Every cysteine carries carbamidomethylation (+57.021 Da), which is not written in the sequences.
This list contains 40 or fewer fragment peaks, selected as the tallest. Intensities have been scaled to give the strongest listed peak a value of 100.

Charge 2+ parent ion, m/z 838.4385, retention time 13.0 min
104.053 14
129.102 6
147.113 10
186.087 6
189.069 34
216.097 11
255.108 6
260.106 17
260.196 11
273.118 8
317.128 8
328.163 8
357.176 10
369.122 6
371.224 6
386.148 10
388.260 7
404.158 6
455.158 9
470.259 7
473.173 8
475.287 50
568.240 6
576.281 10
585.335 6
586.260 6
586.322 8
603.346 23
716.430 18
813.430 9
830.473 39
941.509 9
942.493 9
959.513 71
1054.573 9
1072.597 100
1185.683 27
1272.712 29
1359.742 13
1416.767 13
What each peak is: {"M immonium": 104.053, "y1-18": 129.102, "y1": 147.113, "int GAG": 186.087, "b2": 189.069, "int QS": 216.097, "b3": 260.106, "y2": 260.196, "int GAGS": 273.118, "b4": 317.128, "int IEN": 357.176, "b5-18": 386.148, "b5": 404.158, "int IIEN": 470.259, "y4": 475.287, "y5-18": 585.335, "b7-18": 586.260, "y5-17": 586.322, "y5": 603.346, "y6": 716.430, "y7": 830.473, "y8-18": 941.509, "y8-17": 942.493, "y8": 959.513, "y9": 1072.597, "y10": 1185.683, "y11": 1272.712, "y12": 1359.742, "y13": 1416.767}
Likeliest peptide: MGAGSSIIENLQSQLK
Certainty: 0.99
Mods: none | Theoretical neutral mass: 1674.8611 Da | Explained intensity: 87% | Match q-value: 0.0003 | Order not shown by the fragments: M1-G2, S13-Q14

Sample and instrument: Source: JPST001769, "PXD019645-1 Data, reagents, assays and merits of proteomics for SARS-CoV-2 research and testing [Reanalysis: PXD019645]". Proteolysis: trypsin. Instrument = Orbitrap Fusion Lumos.